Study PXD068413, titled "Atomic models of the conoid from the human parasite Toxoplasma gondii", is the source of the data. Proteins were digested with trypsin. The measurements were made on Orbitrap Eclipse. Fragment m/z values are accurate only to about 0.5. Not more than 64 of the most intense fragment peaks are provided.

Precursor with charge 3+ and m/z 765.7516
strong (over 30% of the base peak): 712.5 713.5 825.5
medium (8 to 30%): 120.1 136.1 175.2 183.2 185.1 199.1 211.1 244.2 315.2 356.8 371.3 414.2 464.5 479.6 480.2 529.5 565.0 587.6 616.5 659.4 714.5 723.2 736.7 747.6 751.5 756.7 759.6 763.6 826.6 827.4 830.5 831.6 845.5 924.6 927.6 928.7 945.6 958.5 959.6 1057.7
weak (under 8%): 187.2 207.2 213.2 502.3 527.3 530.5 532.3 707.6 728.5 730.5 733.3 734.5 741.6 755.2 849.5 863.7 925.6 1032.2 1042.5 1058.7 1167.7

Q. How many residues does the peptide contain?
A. The peptide is 21 residues long.

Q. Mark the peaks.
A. {"y1 +R": 175.2, "y4 +TPE": 502.3, "y6 +PL": 712.5, "y6 2+": 356.8, "y7 +I": 825.5, "y8 +V": 924.6, "y10 +DQ": 1167.7, "b2 +VL": 213.2, "b6": 659.4, "b8 +SV": 845.5, "b9 +L": 958.5, "b10 +V": 1057.7, "b10 2+": 529.5, "b11 2+ +A": 565.0, "b7-H2O": 728.5, "a2": 185.1, "y6 isotope": 713.5, "y7 isotope": 826.6, "y8 isotope": 925.6, "b9 isotope": 959.6}

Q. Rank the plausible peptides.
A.
1. VLAQC[Carbamidomethyl]SSVLVADQVIPLTPER (99%)

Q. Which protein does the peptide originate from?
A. P-type Cu(+) transporter (PMCAA1, A0A125YSP6), residues 1164 to 1184.

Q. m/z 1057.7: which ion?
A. What appears at m/z 1057.7 is b10, namely the first 10 residues (VLAQCSSVLV), charge 1+.

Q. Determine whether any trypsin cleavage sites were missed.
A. No site was missed.